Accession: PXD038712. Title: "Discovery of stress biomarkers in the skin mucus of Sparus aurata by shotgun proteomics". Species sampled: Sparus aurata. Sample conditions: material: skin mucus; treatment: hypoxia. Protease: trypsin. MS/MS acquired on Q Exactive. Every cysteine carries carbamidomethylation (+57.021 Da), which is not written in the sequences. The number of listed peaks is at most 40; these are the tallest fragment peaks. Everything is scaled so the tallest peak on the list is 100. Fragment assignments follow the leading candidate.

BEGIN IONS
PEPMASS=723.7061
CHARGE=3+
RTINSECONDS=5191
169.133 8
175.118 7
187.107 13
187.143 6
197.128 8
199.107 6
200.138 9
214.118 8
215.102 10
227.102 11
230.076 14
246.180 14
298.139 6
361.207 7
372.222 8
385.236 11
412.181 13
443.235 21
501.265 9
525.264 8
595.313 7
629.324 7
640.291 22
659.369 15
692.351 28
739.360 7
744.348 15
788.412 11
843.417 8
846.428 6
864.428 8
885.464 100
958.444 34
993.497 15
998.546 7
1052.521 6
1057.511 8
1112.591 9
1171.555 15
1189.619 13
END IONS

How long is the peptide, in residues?
Residue count: 21.

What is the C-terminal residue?
Lysine [K].

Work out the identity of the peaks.
246.180: y2 +VK, 361.207: y3 +D, 659.369: y6 +ANI, 788.412: y7 +E, 885.464: y8 +P, 443.235: y8 2+, 998.546: y9 +L, 1112.591: y10 +N, 372.222: b4, 501.265: b5 +E, 629.324: b7 +GA, 744.348: b8 +D, 843.417: b9 +V, 958.444: b10 +D, 1057.511: b11 +V, 1171.555: b12 +N, 187.107: int(DV-CO), 199.107: int(PE-CO), 214.118: int(VN), 215.102: int(DV), 227.102: int(PE), 298.139: int(PEA), 412.181: int(PEAN), 525.264: int(PEANI), 640.291: int(PEANID)

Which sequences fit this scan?
GSKVEGADVDVNLPEANIDVK
Estimated confidence: 0.99

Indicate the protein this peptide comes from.
AHNAK nucleoprotein (AHNAK, A0A671VWS5), residues 1398 to 1418.

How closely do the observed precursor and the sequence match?
m/z (calc) = 723.7060; error = +0.2 ppm.

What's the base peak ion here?
Assignment for m/z 885.464: y8, i.e. the last 8 residues (PEANIDVK), charge 1+.

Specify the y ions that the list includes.
y2, y3, y6, y7, y8, y9 and y10.